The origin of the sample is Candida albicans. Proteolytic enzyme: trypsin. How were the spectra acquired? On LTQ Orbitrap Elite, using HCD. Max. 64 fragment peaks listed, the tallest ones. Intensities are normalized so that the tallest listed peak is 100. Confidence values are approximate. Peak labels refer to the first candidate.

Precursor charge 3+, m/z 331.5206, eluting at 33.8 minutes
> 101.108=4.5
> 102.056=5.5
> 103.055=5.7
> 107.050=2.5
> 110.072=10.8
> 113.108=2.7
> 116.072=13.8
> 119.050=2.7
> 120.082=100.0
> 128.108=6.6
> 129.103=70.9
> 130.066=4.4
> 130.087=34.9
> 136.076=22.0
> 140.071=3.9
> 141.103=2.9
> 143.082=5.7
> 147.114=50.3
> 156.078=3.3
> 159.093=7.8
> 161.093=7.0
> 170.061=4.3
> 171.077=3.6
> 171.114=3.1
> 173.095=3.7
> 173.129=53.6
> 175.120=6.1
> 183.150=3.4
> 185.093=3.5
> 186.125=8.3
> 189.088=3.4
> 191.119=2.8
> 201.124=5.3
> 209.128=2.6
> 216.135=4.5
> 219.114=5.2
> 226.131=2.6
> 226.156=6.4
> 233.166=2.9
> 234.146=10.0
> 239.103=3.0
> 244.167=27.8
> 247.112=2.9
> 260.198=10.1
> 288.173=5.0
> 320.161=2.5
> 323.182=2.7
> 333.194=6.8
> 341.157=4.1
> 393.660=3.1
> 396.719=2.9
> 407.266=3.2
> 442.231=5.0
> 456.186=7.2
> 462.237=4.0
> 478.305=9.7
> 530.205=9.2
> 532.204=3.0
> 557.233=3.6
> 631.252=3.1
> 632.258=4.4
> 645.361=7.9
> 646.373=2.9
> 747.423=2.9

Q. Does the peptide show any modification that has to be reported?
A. No, none.

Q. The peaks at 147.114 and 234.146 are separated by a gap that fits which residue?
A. Gap 87.032: serine (S), residue mass 87.032.

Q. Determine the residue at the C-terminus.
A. Residue: lysine (K).

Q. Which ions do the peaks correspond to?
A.
147.114  y1 +K
234.146  y2 +S
645.361  y6
323.182  y6²⁺
396.719  y7²⁺ +F
201.124  b2 +SI
129.103  y1-H2O
130.087  y1-NH3
216.135  y2-H2O
442.231  y4-H2O
173.129  a2
185.093  int(PS)
186.125  int(GK)
333.194  int(FGK)
462.237  int(FGKE)
101.108  immonium K
102.056  immonium E
120.082  immonium F

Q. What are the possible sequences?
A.
- SIFGKEPSK (95%)

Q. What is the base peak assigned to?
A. m/z 120.082 is identified as immonium F, representing the immonium ion of phenylalanine.

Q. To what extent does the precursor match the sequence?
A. The calculated m/z equals 331.5186; accordingly, the error equals +6.2 ppm.

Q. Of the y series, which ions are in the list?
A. y1, y2, y6 and y7.